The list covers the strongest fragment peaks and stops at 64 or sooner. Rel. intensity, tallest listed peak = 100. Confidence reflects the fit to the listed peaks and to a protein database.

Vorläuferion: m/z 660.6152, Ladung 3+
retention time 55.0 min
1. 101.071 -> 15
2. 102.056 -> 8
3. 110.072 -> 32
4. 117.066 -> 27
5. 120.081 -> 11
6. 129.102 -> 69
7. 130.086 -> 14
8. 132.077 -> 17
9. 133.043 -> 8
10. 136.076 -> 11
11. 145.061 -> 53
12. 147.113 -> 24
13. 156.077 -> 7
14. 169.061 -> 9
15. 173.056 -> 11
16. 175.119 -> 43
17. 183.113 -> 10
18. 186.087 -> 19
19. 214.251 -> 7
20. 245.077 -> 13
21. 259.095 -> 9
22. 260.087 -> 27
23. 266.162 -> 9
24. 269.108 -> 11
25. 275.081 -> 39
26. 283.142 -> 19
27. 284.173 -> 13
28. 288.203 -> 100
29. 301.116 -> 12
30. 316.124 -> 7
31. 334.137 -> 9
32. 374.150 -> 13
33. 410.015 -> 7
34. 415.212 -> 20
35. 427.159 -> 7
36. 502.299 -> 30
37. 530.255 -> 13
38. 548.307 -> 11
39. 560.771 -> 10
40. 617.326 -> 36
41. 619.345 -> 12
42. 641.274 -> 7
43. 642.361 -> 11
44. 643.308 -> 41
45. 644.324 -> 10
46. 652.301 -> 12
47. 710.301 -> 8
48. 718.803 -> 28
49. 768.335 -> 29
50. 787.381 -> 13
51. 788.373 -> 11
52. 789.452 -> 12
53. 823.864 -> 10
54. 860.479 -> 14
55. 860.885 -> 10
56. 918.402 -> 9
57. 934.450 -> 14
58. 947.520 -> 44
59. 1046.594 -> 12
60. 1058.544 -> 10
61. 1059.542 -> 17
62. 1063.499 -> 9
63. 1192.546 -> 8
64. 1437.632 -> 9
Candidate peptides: {"SGDGQVDEEEFKEDMHK": 0.99}
Chemical formula: C81H122N22O34S
Explained intensity: 42%
Backbone bonds with an ion: 11 of 16
Neutral mass: 1978.824 Da
Ion assignments:
101.071 Q immonium
102.056 E immonium
110.072 H immonium
117.066 a2
120.081 F immonium
129.102 y1-H2O
130.086 y1-NH3
145.061 b2
147.113 y1
260.087 b3
266.162 y2-H2O
284.173 y2
301.116 int(DGQ)
415.212 y3
427.159 b5-H2O
641.274 y5-H2O
710.301 y11-NH3++
718.803 y11++
768.335 y12++
787.381 y6
823.864 y13-NH3++
860.885 y14++
918.402 y15++
934.450 y7
1063.499 y8
1192.546 y9

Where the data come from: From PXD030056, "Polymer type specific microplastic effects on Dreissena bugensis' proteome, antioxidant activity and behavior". Material from Dreissena rostriformis bugensis was analysed. Conditions of this sample: material: digestive gland. Digestion was done with trypsin. Source instrument: Q Exactive HF-X.